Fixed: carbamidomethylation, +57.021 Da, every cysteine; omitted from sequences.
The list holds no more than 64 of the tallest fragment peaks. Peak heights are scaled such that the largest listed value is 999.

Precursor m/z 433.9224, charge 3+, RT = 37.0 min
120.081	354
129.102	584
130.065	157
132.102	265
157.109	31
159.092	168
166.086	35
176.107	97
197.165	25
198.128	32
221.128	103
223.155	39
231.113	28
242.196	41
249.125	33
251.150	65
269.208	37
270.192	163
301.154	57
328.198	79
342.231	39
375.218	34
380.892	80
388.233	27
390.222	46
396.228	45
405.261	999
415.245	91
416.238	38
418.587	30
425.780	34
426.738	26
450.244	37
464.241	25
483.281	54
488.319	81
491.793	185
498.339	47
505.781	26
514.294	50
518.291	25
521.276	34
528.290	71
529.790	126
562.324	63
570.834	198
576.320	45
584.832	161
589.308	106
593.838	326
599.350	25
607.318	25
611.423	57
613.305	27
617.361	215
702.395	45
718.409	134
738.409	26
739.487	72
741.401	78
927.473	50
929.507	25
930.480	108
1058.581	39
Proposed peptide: LKKNNLRDWL
How sure: 0.99
Competing matches: none
Mods: none
Share of listed intensity explained: 26%
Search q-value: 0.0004
Precursor neutral mass: 1298.745 Da
Peak assignments:
132.102,y1
159.092,immonium W
396.228,y9+++
483.281,b8-NH3++
491.793,b8++
521.276,y8-NH3++
529.790,y8++
576.320,b9-NH3++
584.832,b9++
589.308,y4
593.838,y9++
702.395,y5
930.480,y7
1058.581,y8

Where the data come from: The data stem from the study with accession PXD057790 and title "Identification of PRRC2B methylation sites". Sample origin: Homo sapiens. The protease used was chymotrypsin. Acquisition: HCD on Q Exactive.